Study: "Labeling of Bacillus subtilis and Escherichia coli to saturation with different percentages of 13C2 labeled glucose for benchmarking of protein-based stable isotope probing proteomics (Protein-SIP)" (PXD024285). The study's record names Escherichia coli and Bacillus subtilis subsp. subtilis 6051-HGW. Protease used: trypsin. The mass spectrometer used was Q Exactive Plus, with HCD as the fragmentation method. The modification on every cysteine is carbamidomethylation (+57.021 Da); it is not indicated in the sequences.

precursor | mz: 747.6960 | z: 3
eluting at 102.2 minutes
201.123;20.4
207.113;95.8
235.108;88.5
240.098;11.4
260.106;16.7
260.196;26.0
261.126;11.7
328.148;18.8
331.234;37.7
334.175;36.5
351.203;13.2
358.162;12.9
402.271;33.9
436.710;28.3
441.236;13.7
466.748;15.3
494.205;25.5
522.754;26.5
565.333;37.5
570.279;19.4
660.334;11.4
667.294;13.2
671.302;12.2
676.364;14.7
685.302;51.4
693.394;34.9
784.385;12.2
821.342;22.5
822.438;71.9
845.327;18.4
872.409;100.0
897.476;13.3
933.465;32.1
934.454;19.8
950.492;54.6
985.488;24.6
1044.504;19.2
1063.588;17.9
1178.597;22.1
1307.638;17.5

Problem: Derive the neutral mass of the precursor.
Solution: The expression (m/z − 1.00728) × 3 evaluates to 2240.066 Da.

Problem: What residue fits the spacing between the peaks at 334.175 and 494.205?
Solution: The match is cysteine (C) with carbamidomethylation: gap 160.030, residue mass 160.031.

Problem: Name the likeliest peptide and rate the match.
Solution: SFVCPTELEDLQEQYAALK [almost certain, 99%]

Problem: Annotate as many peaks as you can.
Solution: 207.11 = a2, 235.11 = b2, 260.11 = internal VC, 260.20 = y2, 328.15 = internal PTE, 331.23 = y3, 334.18 = b3, 358.16 = internal LED, 402.27 = y4, 441.24 = internal PTEL, 466.75 = y8-18(2+), 494.21 = b4, 565.33 = y5, 570.28 = internal PTELE, 676.36 = y6-17, 685.30 = internal PTELED, 693.39 = y6, 821.34 = b7, 822.44 = y7, 933.47 = y8-17, 950.49 = y8, 1063.59 = y9, 1178.60 = y10, 1307.64 = y11

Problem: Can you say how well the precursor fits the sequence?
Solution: Expected m/z 747.6963; deviation -0.4 ppm.

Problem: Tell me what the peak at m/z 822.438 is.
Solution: m/z 822.438 represents y7, namely the last 7 residues (EQYAALK), charge 1+.

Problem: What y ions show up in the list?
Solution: y2, y3, y4, y5, y6, y7, y8, y9, y10 and y11.